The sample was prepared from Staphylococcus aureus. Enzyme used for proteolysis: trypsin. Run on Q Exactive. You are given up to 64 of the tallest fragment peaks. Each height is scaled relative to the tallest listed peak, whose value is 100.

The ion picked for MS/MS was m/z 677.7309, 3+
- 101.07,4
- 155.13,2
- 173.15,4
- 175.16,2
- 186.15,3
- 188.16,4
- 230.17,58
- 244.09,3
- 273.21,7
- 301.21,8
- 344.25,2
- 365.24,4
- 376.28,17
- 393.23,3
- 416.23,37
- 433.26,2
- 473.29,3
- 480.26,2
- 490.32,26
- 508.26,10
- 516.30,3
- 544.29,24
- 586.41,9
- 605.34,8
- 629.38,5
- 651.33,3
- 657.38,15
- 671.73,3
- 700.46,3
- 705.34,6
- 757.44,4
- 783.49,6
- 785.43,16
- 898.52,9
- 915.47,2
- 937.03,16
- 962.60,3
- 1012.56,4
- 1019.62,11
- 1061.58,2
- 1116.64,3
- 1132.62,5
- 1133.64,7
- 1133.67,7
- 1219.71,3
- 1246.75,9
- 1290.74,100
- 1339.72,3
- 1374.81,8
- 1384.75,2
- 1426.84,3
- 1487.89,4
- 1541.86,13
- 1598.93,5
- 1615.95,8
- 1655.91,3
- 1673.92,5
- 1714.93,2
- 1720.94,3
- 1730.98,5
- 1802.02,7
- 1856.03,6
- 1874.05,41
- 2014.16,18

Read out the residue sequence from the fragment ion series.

The precursor m/z of 677.7309 at charge 3+ translates to a neutral mass of 2030.171 Da.

The y series goes from the C-terminus, and its starting value is water plus a proton (19.018):
y1 376.28: +357.26 = K(+229.16)
y2 490.32: +114.04 = N
y3 605.34: +115.02 = D
y4 962.60: +357.26 = K(+229.16)
y5 1019.62: +57.02 = G
y6 1133.67: +114.05 = N
y7 1246.75: +113.08 = L/I
y8 1374.81: +128.06 = Q
y9 1487.89: +113.08 = L/I
y10 1615.95: +128.06 = Q
y11 1730.98: +115.03 = D
From the end of the y ladder to the whole peptide (MH+): 300.20 = A with the terminal +229.16

The b ions, taken from the N-terminus, build up from a proton (1.007):
b1 301.21: +300.20 = A with the terminal +229.16
b2 416.23: +115.02 = D
b3 544.29: +128.06 = Q
b4 657.38: +113.09 = L/I
b5 785.43: +128.05 = Q
b6 898.52: +113.09 = L/I
b7 1012.56: +114.04 = N
b9 1426.84: +414.28 = possibly G + K(+229.16)
b10 1541.86: +115.02 = D
b11 1655.91: +114.05 = N
(MH+ - H2O) less the final b ion: 357.26 = K(+229.16)

Assigned peptide (tmt)-ADQIQINGK(tmt)DNK(tmt), theoretical mass 2030.173 Da. Caveat: nothing in these steps tells L from I.

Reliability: firm
Identified fragments: Imm-Q (101.07) | tag ion (230.17) | internal DQ (244.09) | a1 (273.21) | b1 (301.21) | y1 (376.28) | b2 (416.23) | y2-NH3 (473.29) | y2 (490.32) | a3 (516.30) | b3 (544.29) | y3 (605.34) | a4 (629.38) | b4 (657.38) | p-H2O³⁺ (671.73) | a5 (757.44) | b5 (785.43) | b6 (898.52) | y4 (962.60) | b7 (1012.56) | y5 (1019.62) | y6-NH3 (1116.64) | y6 (1133.67) | y7 (1246.75) | y8 (1374.81) | b9 (1426.84) | y9 (1487.89) | b10 (1541.86) | y10-NH3 (1598.93) | y10 (1615.95) | b11 (1655.91) | y11 (1730.98)